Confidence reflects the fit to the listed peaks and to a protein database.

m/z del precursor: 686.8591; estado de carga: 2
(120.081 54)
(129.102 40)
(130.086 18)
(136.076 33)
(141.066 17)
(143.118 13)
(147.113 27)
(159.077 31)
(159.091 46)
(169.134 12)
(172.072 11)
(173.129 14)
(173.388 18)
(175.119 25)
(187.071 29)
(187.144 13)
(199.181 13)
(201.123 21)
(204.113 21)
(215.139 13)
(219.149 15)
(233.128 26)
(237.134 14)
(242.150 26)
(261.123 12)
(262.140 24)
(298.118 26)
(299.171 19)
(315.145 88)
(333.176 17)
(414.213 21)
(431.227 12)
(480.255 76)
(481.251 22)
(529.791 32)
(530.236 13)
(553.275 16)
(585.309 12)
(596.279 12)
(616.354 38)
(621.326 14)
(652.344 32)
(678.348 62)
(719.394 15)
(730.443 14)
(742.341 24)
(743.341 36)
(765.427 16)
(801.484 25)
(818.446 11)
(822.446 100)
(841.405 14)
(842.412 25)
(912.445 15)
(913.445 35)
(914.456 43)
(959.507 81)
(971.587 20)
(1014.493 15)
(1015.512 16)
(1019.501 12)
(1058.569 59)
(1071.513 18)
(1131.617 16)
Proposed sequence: WQVHGIVSFGSR
Confidence in the match: 99%
Formula: C63H93N19O16; Monoisotopic mass: 1371.7048 Da; Bonds covered: 7 of 11; Stretches of unproven order: W1-Q2, S8-S11
Fragment ions: 120.081 -> imm F, 159.091 -> imm W, 175.119 -> y_1, 237.134 -> internal VH, 298.118 -> b_2-NH3, 315.145 -> b_2, 414.213 -> b_3, 480.255 -> y_9++, 529.791 -> y_10++, 553.275 -> y_5, 585.309 -> y_11-NH3++, 652.344 -> y_6, 678.348 -> precursor-NH3++, 765.427 -> y_7, 822.446 -> y_8, 959.507 -> y_9, 1058.569 -> y_10

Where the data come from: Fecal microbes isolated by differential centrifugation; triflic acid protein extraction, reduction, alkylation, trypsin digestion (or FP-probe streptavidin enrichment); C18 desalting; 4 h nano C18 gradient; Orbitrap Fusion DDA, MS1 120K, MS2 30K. Experimental condition: organism: human gut microbiota; material: fecal microbes (stool). Proteins were proteolysed with trypsin. Instrument: Orbitrap Fusion (fragmentation by HCD).